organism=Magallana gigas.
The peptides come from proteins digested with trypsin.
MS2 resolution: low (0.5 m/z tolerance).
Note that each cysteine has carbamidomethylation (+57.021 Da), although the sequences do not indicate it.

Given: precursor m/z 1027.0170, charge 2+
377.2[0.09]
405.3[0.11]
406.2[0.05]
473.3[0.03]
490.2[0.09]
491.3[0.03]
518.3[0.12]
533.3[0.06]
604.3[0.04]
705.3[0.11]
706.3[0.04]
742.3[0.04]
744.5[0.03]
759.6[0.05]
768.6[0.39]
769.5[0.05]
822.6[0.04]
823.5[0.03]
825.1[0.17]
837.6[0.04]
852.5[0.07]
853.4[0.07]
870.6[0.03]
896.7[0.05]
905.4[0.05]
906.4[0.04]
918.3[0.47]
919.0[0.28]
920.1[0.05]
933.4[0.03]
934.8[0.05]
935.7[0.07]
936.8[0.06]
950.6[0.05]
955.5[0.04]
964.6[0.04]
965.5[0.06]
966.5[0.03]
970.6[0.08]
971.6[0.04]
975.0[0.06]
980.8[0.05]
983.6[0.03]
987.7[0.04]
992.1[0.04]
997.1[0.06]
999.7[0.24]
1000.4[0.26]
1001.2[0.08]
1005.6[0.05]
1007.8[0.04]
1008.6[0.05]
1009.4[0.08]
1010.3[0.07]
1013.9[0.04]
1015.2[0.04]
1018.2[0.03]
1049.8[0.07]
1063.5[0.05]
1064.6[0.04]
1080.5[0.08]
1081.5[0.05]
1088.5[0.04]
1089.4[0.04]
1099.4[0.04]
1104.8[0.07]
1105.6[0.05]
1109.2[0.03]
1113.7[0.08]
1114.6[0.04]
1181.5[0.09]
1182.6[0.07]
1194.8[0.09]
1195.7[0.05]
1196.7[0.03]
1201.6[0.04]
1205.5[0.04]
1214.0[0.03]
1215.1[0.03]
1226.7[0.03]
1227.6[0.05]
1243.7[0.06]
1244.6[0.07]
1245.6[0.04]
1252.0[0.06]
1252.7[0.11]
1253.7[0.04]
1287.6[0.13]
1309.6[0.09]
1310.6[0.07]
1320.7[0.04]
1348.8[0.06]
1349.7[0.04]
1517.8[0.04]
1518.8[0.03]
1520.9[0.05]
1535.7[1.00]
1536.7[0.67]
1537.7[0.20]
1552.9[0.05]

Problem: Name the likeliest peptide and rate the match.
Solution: IAGYIPEGATDLFTATEQR - very strong, 99%

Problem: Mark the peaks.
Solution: 377.2: a4; 405.3: b4; 490.2: a5; 518.3: b5; 533.3: y4; 604.3: y5; 705.3: y6; 706.3: y6 isotope; 744.5: b7; 768.6: y14 2+; 825.1: y15 2+; 852.5: y7; 955.5: b10-H2O; 965.5: y8; 966.5: y8 isotope; 970.6: y18 2+; 1063.5: y9-NH3; 1080.5: y9; 1081.5: y9 isotope; 1088.5: b11; 1181.5: y10; 1182.6: y10 isotope; 1201.6: b12; 1252.7: y11; 1253.7: y11 isotope; 1309.6: y12; 1310.6: y12 isotope; 1320.7: a13; 1348.8: b13; 1349.7: b13 isotope; 1517.8: y14-H2O; 1518.8: y14-H2O isotope; 1520.9: b15; 1535.7: y14; 1536.7: y14 isotope

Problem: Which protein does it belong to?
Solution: 3-oxoacyl-[acyl-carrier-protein] synthase (A0A8W8JQ21), residues 59 to 77 (shared; other genes: 1).

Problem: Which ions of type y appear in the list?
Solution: y4, y5, y6, y7, y8, y9, y10, y11, y12, y14, y15 and y18.